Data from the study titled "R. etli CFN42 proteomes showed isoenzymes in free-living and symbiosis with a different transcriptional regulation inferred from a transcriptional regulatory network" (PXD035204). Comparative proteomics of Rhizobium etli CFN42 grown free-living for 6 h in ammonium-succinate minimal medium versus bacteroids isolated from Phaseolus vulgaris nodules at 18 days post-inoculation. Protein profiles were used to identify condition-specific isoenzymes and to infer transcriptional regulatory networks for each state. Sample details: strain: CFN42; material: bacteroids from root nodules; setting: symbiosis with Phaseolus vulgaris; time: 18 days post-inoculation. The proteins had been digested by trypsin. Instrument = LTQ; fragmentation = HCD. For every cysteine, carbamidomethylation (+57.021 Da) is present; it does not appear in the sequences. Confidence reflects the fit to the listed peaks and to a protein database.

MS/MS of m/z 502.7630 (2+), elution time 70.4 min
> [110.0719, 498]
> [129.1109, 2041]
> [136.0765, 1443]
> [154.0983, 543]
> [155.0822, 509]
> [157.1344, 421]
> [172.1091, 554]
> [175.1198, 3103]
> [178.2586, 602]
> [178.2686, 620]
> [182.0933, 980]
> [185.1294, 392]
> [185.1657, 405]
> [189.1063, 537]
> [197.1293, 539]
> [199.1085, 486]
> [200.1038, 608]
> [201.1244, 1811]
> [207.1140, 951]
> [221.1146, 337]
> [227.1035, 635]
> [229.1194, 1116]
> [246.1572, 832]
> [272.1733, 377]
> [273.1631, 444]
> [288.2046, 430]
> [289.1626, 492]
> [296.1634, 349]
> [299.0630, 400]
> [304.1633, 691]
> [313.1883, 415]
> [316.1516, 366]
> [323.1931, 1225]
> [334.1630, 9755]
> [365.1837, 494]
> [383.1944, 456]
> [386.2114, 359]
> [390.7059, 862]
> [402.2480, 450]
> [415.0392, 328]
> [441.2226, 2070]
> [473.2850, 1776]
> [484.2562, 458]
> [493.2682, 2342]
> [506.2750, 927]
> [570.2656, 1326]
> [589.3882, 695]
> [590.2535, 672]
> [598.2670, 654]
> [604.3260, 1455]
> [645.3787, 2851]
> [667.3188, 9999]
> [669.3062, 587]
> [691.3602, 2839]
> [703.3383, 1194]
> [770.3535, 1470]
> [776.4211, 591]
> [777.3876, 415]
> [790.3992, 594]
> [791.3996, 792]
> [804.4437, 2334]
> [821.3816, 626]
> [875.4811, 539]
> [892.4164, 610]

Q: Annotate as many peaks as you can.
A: 110.07 is imm H, 175.12 is y1, 197.13 is a2, 199.11 is int(PE-CO), 207.11 is b2-H2O, 227.10 is int(PE), 304.16 is y2, 334.16 is y5++, 390.71 is y6++, 441.22 is y3, 570.27 is y4, 667.32 is y5, 875.48 is y7-H2O

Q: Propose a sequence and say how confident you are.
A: [Gln->pyro-Glu]-QLLPEHER
Match probability: 99%

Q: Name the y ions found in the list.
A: y1, y2, y3, y4, y5 and y6.

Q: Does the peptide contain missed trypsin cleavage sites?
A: There are none.

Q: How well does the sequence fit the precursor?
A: Calculation gives m/z 502.7616, hence an error of +2.7 ppm.

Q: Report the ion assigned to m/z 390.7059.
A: For m/z 390.7059, the assignment is y6++: the last 6 residues (LPEHER), charge 2+.